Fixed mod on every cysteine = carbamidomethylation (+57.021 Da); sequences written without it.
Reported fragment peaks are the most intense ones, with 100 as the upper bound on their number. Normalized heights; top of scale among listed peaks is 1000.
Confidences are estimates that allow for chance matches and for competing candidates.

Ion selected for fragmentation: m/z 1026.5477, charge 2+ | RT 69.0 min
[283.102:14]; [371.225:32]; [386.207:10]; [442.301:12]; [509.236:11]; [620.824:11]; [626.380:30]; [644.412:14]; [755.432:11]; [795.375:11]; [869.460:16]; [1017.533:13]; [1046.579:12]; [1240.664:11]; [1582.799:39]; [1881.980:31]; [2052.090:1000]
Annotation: 371.225 = b4; 620.824 = y12^2+; 626.380 = b7; 644.412 = y6; 755.432 = b8; 869.460 = b10; 1017.533 = p-H2O^2+; 1046.579 = y10; 1240.664 = y12; 1582.799 = y16; 1881.980 = y19; 2052.090 = p
Sequence: VASLVGVEGGHSIDSSLGVLR, 0.90
Formula: C88H150N26O30; Monoisotopic mass: 2051.1011 Da; Backbone bonds with an ion: 9 of 20; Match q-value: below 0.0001; Protein's organism: Bos taurus; Precursor neutral mass: 2051.081 Da; Order not fixed by the main ion series: V1-A2, S3-L4, G6-V7, S12-S15, S16-R21

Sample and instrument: Material from Bos taurus was analysed. Conditions of this sample: strain: Holstein (donor dams); material: pooled embryos; setting: developed in vivo; time: blastocyst. Peptides were produced with trypsin as the protease. Source instrument: timsTOF Pro.